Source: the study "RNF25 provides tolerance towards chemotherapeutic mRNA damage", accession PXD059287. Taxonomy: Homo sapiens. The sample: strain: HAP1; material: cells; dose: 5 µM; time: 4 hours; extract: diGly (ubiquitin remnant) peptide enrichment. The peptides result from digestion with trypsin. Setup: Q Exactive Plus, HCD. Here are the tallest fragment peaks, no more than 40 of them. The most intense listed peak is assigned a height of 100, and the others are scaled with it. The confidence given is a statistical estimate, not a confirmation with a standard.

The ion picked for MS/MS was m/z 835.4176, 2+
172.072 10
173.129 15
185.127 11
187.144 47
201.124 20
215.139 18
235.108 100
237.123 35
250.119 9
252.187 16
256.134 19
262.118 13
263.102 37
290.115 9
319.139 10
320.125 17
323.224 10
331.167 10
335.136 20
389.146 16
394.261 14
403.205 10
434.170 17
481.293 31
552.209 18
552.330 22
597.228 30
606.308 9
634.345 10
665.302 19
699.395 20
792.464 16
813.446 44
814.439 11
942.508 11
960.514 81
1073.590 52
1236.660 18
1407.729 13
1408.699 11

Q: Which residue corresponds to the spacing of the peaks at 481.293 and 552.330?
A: The step is 71.037; alanine (A) has residue mass 71.037 and matches it.

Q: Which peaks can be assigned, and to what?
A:
252.187 y2 +TK[+4.0251]
323.224 y3 +A
394.261 y4 +A
481.293 y5 +S
552.330 y6 +A
699.395 y7 +F
813.446 y8 +N
960.514 y9 +F
1073.590 y10 +L
1236.660 y11 +Y
1407.729 y13 +GN
263.102 b2 +DF
320.125 b3 +G
434.170 b4 +N
597.228 b5 +Y
942.508 y9-H2O
235.108 a2
172.072 int GN
262.118 int FN
319.139 int FGN
335.136 int GNY

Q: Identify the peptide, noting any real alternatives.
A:
* DFGNYLFNFASAATK[+4.0251] | 99%

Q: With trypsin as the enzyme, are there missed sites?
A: No.

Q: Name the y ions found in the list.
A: y2, y3, y4, y5, y6, y7, y8, y9, y10, y11 and y13.